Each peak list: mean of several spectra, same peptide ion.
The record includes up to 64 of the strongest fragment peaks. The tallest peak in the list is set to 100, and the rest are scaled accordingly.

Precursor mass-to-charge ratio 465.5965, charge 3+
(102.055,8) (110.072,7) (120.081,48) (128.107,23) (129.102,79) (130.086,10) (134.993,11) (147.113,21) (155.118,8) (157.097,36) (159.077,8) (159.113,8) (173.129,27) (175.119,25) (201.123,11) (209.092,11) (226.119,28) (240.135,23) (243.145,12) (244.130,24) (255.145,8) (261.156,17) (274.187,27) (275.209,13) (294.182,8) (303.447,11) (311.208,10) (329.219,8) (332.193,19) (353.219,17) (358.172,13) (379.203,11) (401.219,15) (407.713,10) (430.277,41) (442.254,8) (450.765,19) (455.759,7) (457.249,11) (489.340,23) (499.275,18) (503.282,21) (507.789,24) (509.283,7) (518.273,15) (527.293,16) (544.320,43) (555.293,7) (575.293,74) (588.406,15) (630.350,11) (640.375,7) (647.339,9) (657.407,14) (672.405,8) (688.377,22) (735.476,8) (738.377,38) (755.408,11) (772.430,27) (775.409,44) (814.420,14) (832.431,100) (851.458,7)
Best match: E[-18.0106]GVINKDINGVVR
Assignment confidence: 0.99
Modified residues: cyclisation to pyroglutamate on E1 | Formula: C60H103N19O19 | Calculated mass: 1393.7678 Da | Intensity explained: 28% | Bond coverage: 8 of 12 | Organism: Escherichia coli
Identified fragments: y1 175.119, a3 240.135, y2 274.187, int. NKD 358.172, y4 430.277, y8-17^2+ 442.254, y8^2+ 450.765, y9-17^2+ 499.275, y9^2+ 507.789, y5-17 527.293, y5 544.320, y6-17 640.375, y6 657.407, b7 738.377, y7-17 755.408, y7 772.430, b8 851.458

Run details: The sample comes from Escherichia coli. Which fragmentation method? HCD.